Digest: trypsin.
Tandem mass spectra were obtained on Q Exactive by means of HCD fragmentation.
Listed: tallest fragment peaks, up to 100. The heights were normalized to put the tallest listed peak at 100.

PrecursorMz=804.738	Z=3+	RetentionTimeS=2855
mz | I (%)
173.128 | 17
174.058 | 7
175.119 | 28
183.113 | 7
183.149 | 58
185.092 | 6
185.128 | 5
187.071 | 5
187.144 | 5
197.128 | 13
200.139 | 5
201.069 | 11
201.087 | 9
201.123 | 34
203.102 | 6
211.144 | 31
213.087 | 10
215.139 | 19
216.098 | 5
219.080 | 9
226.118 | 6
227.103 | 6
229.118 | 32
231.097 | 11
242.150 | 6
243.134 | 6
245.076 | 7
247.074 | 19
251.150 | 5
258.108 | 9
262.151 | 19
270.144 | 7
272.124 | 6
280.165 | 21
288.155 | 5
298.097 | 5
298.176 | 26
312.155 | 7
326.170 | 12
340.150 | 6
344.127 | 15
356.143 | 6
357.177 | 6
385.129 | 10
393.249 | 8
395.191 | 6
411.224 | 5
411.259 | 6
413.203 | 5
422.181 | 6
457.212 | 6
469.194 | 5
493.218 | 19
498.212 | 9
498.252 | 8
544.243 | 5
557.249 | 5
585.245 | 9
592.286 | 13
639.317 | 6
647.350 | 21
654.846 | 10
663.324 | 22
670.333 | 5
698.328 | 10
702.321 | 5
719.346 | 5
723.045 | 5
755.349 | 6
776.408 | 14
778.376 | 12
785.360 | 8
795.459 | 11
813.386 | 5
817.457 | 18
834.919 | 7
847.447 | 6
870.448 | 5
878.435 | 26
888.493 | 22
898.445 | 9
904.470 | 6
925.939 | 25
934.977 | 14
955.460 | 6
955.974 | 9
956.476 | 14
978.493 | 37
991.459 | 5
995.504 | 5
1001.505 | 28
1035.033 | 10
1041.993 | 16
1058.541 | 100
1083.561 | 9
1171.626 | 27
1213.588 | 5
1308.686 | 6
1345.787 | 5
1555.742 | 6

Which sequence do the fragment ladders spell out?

Precursor record: m/z 804.738 | charge 3+ | neutral mass 2411.192 Da.

For the y series, read from the C-terminus and start from water plus a proton (19.018):
y1 175.119: +156.101 = R
y2 262.151: +87.032 = S
y3 422.181: +160.030 = C(+57.02)
y4 493.218: +71.037 = A
y5 592.286: +99.068 = V
y6 663.324: +71.038 = A
y7 776.408: +113.084 = L/I
y8 847.447: +71.039 = A
y9 904.470: +57.023 = G
y11 1058.541: +154.071 = a gap that fits G + P (order open)
y12 1171.626: +113.085 = L/I
y13 1308.686: +137.060 = H
y15 1555.742: +247.056 = a gap that fits C(+57.02) + S (order open)
What is left from the last y ion to MH+: 856.46 = unidentified residues

b ladder (N-terminus first), start = proton (1.007):
b2 247.074: +246.067 = a gap that fits D + M (order open)
b3 344.127: +97.053 = P
b4 457.212: +113.085 = L/I
b5 544.243: +87.031 = S

Given the precursor mass, the b ion at 544.243 and the y ion at 1555.742 break bonds that are 313.22 apart: unidentified residues

Putting the steps together: {246.067}PLS{313.22}{247.056}HL{154.071}GALAVAC[+57.0215]SR. This is not a full sequence. L = Leu or Ile.

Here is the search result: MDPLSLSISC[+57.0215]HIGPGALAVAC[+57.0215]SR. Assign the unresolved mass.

Gap 246.067 -> MD (246.067)
Gap 313.22 -> LSI (313.200)
Gap 247.056 -> SC[+57.0215] (247.063)
Gap 154.071 -> GP (154.074)
The peptide's calculated mass is 2411.176 Da.

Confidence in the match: almost certain, 99%
Peak labels: 175.119 = y1; 219.080 = a2; 226.118 = int(PGA); 242.150 = int(GAL); 247.074 = b2; 262.151 = y2; 270.144 = int(SLS-H2O); 280.165 = int(PLS-H2O); 288.155 = int(SLS); 298.176 = int(PLS); 326.170 = int(DPL); 344.127 = b3; 385.129 = int(SC[+57.0215]H); 411.259 = int(PLSL); 413.203 = int(DPLS); 422.181 = y3; 457.212 = b4; 493.218 = y4; 498.212 = int(ISC[+57.0215]H); 544.243 = b5; 592.286 = y5; 639.317 = b6-H2O; 654.846 = y13++; 663.324 = y6; 776.408 = y7; 778.376 = y15++; 834.919 = y16++; 847.447 = y8; 878.435 = y17++; 904.470 = y9; 934.977 = y18++; 978.493 = y19++; 1035.033 = y20++; 1058.541 = y11; 1083.561 = y21++; 1171.626 = y12; 1308.686 = y13; 1555.742 = y15